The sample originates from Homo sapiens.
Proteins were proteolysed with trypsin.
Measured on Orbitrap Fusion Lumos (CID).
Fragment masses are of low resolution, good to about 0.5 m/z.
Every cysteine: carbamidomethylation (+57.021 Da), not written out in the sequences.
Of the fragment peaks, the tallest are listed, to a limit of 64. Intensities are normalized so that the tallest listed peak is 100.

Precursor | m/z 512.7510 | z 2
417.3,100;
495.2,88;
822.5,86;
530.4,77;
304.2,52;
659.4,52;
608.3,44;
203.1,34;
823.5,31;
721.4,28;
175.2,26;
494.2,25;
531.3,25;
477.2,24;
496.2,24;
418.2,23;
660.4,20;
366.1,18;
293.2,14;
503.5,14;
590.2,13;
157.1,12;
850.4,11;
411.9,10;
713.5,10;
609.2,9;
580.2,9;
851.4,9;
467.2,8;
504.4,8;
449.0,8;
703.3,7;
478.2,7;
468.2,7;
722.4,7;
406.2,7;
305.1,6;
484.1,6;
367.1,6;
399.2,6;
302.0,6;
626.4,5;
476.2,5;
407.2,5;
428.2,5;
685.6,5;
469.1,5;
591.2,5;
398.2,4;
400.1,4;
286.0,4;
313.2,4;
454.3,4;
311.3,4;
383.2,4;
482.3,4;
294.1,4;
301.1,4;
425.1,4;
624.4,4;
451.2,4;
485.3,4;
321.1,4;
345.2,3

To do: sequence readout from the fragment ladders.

The precursor ion at m/z 512.7510 carries charge 2+, so its neutral mass is 1023.487 Da.

The y series is read from the C-terminus and starts from water plus a proton (19.018):
y1 175.2: +156.2 = R
y2 304.2: +129.0 = E
y3 417.3: +113.1 = L/I
y4 530.4: +113.1 = L/I
y5 659.4: +129.0 = E
y6 822.5: +163.1 = Y
Going from the last y ion to the whole peptide (MH+): 202.0 = possibly A + M, or D + S, or T + T (order not shown)

From a start of one proton (1.007), the b ions read from the N-terminal end:
b2 203.1: +202.1 = possibly A + M, or D + S, or T + T (order not shown)
b3 366.1: +163.0 = Y
b4 495.2: +129.1 = E
b5 608.3: +113.1 = L/I
b6 721.4: +113.1 = L/I
b7 850.4: +129.0 = E
From the final b ion to the whole peptide (MH+ minus water): 156.1 = R

So far the sequence reads [gap 202.1]YELLER, with masses in place of the unread parts. Leu and Ile weigh the same, so both are written L.

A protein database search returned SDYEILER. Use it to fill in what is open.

SD weighs 202.059, for the gap of 202.1.
Its calculated mass is 1023.487 Da, and the precursor gives 1023.487.

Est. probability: 0.99
Fragment annotation: 417.3 = y3 | 495.2 = b4 | 822.5 = y6 | 530.4 = y4 | 304.2 = y2 | 659.4 = y5 | 608.3 = b5 | 203.1 = b2 | 823.5 = y6 13C | 721.4 = b6 | 175.2 = y1 | 531.3 = y4 13C | 477.2 = b4-H2O | 496.2 = b4 13C | 418.2 = y3 13C | 660.4 = y5 13C | 366.1 = b3 | 590.2 = b5-H2O | 157.1 = y1-H2O | 850.4 = b7 | 411.9 = y6++ | 609.2 = b5 13C | 467.2 = a4 | 703.3 = b6-H2O | 478.2 = b4-H2O 13C | 722.4 = b6 13C | 367.1 = b3 13C | 399.2 = y3-H2O | 591.2 = b5-H2O 13C